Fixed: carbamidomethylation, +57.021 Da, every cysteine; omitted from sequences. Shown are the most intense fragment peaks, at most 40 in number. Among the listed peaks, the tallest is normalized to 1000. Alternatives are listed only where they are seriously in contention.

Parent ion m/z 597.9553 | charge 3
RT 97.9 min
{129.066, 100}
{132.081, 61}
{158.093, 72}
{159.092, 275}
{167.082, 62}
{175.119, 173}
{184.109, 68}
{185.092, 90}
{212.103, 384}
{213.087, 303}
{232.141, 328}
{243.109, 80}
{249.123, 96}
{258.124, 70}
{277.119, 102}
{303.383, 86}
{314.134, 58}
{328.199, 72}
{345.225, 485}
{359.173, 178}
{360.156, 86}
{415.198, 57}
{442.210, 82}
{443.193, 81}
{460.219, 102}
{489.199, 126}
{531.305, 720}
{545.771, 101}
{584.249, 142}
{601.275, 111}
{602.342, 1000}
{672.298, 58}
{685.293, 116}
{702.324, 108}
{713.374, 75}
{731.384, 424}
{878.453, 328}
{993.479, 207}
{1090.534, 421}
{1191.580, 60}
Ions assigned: 175.12: y1+, 232.14: y2+, 345.23: y3+, 531.31: y4+, 602.34: y5+, 731.38: y6+, 878.45: y7+, 993.48: y8+, 1090.53: y9+, 545.77: y9++, 1191.58: y10+, 129.07: b2+, 243.11: b3+, 601.28: b6+, 702.32: b7+, 158.09: y1-NH3+, 328.20: y3-NH3+, 713.37: y6-H2O+, 584.25: b6-NH3+, 685.29: b7-NH3+, 184.11: int NP-CO, 185.09: int PD-CO, 212.10: int NP, 213.09: int PD, 249.12: int FT, 258.12: int AW, 277.12: int FE, 314.13: int TPD, 359.17: int PNF, 360.16: int PDF, 460.22: int PNFT, 489.20: int PDFE, 672.30: int PNFTPD, 159.09: immonium W
First choice: GANPNFTPDFEAWLGR, 0.99
Formula: C82H114N22O24; Calculated monoisotopic mass: 1790.8376 Da; Precursor error: +3.6 ppm; Share of listed intensity explained: 94%; Bond coverage: 12 of 15; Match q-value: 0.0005; Neutral mass: 1790.844 Da; Order taken from the database: G1-A2, P4-F6

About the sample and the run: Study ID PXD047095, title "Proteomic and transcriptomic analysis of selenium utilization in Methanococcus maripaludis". This one is from Methanococcus maripaludis. Sample conditions: strain: JJ (DSM 2067); genome: CP026606; material: cells; medium: McSe medium. The proteins had been digested by trypsin. The fragmentation method was HCD, and the measurements were made on Q Exactive.